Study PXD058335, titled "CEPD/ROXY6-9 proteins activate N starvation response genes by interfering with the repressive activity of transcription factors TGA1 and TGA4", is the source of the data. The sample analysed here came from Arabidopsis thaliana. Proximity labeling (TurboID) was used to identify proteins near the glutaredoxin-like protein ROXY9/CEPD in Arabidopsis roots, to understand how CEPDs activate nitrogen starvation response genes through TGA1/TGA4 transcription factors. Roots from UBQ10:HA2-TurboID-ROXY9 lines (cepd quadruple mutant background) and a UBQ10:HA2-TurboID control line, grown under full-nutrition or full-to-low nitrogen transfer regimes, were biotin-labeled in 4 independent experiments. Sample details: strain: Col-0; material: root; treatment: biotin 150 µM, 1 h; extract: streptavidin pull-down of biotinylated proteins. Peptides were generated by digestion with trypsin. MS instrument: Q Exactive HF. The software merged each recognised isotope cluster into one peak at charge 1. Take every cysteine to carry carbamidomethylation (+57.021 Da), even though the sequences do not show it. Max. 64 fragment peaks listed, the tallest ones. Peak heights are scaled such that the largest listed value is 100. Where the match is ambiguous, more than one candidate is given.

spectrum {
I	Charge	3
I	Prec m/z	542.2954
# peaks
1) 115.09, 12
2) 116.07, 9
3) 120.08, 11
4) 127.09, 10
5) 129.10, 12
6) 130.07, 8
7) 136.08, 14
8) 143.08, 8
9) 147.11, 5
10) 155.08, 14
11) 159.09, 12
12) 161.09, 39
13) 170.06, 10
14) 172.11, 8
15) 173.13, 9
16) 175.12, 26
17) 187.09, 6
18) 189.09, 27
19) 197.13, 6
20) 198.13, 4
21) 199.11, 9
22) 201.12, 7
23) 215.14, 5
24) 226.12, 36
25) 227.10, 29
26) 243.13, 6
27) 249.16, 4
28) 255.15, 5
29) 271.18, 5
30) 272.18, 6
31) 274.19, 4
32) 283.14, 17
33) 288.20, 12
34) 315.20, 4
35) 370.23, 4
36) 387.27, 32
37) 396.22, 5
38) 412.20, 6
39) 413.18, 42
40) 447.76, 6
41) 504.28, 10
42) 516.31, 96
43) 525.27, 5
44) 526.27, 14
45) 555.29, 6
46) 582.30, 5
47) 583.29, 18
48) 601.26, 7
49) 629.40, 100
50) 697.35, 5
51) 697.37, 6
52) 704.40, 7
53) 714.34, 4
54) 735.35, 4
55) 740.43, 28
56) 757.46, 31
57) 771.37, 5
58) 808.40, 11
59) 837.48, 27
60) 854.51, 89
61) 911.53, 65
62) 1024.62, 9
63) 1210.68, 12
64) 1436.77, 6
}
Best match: TSPQ[+0.9840]WLGPQIEVIR - 0.95
Explained intensity: 80%; Cleavages seen: 11 of 13; Measured neutral mass: 1623.864 Da; Residues whose order the peaks leave open: T1-S2, P3-Q4
Matched peaks: 127.09: GP-CO internal; 155.08: GP internal; 159.09: Imm-W; 161.09: a2; 175.12: y1; 189.09: b2; 198.13: PQ-CO internal; 199.11: PQ[+0.9840]-CO internal; 215.14: IE-CO internal; 226.12: PQ internal; 227.10: PQ[+0.9840] internal; 243.13: IE internal; 271.18: y2-NH3; 283.14: GPQ internal; 288.20: y2; 315.20: y5++; 370.23: y6-H2O++; 387.27: y3; 396.22: LGPQ internal; 413.18: PQ[+0.9840]W internal; 447.76: y8-NH3++; 516.31: y4; 526.27: PQ[+0.9840]WL internal; 583.29: PQ[+0.9840]WLG internal; 601.26: b5; 629.40: y5; 714.34: b6; 740.43: y6-NH3; 757.46: y6; 771.37: b7; 837.48: y7-NH3; 854.51: y7; 911.53: y8; 1024.62: y9; 1210.68: y10